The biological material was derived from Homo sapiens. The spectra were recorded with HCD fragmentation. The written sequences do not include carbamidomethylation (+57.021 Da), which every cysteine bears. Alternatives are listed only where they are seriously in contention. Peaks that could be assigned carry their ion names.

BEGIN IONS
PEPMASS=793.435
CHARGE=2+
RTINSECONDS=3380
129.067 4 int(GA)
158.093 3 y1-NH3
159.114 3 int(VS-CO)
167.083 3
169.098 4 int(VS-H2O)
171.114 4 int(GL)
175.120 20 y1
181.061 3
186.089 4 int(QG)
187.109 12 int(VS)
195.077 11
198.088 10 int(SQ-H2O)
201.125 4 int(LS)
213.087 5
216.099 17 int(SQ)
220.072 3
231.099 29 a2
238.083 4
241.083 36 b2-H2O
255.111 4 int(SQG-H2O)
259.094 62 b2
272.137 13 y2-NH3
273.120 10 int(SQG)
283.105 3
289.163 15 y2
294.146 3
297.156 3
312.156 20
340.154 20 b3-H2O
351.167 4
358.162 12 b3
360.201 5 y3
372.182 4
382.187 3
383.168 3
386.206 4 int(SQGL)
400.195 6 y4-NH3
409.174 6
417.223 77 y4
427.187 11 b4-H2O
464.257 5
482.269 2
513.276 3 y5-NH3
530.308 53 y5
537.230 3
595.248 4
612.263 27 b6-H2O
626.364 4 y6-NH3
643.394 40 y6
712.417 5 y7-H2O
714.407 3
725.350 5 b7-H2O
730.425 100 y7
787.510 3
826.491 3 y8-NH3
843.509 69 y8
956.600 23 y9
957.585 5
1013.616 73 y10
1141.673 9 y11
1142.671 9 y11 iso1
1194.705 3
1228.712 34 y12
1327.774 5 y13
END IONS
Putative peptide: EEVSQGLLSLLGANR 99%
Elemental formula: C67H116N20O24 | Calculated monoisotopic mass: 1584.8471 Da | Intensity explained: 89% | Organism: Homo sapiens